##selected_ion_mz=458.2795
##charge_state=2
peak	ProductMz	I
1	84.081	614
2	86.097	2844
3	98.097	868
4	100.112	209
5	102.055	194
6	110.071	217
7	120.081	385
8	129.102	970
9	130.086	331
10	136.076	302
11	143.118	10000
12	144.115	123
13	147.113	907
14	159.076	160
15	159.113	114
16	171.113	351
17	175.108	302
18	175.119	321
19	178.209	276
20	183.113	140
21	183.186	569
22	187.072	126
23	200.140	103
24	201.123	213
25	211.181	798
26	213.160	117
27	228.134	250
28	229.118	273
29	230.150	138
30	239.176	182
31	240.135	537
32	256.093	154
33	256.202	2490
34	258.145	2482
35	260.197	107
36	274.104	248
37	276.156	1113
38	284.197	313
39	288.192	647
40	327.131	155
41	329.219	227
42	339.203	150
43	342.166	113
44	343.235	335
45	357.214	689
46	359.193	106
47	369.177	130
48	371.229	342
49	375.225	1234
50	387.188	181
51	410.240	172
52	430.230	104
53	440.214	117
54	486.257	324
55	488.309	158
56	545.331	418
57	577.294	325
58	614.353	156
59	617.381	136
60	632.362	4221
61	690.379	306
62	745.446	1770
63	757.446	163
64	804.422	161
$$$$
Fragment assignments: 147.113 y1 +K | 276.156 y2 +E | 545.331 y5 +VVA | 632.362 y6 +S | 745.446 y7 +I | 171.113 b1 +[Acetyl]-K | 284.197 b2 +I | 371.229 b3 +S | 129.102 y1-H2O | 130.086 y1-NH3 | 258.145 y2-H2O | 614.353 y6-H2O | 143.118 a1 | 256.202 a2 | 343.235 a3 | 183.113 internal-IS-H2O | 201.123 internal-IS | 357.214 internal-SVVA | 84.081 Imm-K-NH3 | 86.097 Imm-L/I | 102.055 Imm-E
Best candidate: [Acetyl]-KISVVAEK (0.98)
Elemental formula: C41H74N10O13; Matched intensity: 72%; Stretches of unproven order: V4-A6

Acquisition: The material is from Borreliella burgdorferi. The sample: run type: fraction series; strain: B31-5A4; extract: total proteome, high pH reversed-phase fractionation; fraction: fraction 1.